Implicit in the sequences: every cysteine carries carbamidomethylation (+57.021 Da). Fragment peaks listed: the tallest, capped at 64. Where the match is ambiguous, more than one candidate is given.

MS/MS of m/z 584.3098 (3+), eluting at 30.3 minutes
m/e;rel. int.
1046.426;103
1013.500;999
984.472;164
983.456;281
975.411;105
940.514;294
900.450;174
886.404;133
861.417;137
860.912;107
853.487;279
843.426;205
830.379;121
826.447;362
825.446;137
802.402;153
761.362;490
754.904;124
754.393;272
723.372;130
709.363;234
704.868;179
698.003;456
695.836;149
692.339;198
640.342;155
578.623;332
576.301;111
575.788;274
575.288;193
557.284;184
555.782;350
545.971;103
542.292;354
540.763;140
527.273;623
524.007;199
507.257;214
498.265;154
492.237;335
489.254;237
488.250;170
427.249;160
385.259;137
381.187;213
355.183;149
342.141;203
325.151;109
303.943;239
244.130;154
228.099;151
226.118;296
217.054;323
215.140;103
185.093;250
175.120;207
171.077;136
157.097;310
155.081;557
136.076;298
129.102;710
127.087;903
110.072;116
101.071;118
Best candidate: DKVENPQSPENKPLR (0.99)
Mods: none | Elemental formula: C74H123N23O26 | Calculated monoisotopic mass: 1749.9010 Da | Precursor error: +3.8 ppm | Explained intensity: 16% | Cleavages seen: 7 of 14 | From protein: Cadherin-17 (Cdh17, Q9R100) | Organism: Mus musculus | Precursor neutral mass: 1749.908 Da
Fragment annotation: y_1 at 175.120, y_3 at 385.259, y_7 at 853.487, y_7(2+) at 427.249, y_8 at 940.514, y_11(2+) at 640.342, y_12(2+) at 704.868, y_13(2+) at 754.393, b_2 at 244.130, b_2-H2O at 226.118, prec-NH3(3+) at 578.623, imm Q at 101.071

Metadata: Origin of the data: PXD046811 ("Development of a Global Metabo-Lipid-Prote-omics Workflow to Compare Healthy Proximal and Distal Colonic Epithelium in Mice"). Species sampled: Mus musculus. Conditions of this sample: genotype: wild type; health: healthy. Enzyme used for proteolysis: trypsin. Instrument: Q Exactive HF-X; fragmentation: HCD.